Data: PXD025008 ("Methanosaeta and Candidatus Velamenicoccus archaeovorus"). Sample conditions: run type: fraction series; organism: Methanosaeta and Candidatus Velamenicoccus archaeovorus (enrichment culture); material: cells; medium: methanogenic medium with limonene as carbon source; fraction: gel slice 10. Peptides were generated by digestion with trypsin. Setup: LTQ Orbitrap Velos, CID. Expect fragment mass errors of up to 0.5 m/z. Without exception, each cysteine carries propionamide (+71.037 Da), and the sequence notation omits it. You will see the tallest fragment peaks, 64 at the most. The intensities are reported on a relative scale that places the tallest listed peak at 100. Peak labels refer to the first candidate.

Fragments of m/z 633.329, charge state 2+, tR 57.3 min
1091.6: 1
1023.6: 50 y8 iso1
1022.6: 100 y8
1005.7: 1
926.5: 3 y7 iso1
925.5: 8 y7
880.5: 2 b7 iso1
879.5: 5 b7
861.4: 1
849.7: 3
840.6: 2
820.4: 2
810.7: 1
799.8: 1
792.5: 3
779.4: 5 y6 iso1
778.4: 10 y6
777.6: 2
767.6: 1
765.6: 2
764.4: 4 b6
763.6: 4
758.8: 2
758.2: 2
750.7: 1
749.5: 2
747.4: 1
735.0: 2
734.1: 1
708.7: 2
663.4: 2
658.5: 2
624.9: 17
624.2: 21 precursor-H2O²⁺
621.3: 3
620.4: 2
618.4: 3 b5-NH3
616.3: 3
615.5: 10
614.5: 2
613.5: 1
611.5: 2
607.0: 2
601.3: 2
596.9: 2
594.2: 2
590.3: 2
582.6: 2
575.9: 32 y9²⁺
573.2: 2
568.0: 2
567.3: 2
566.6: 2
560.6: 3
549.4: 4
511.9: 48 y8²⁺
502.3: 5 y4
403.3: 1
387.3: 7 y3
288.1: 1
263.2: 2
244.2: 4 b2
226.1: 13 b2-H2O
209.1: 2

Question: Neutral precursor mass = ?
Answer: The calculation (m/z − 1.00728) × 2 returns 1264.643 Da.

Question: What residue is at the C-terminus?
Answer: Arginine, written R.

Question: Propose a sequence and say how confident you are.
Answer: DKPFFEDVLR
ID confidence: confident

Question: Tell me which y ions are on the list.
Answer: y3, y4, y6, y7, y8 and y9.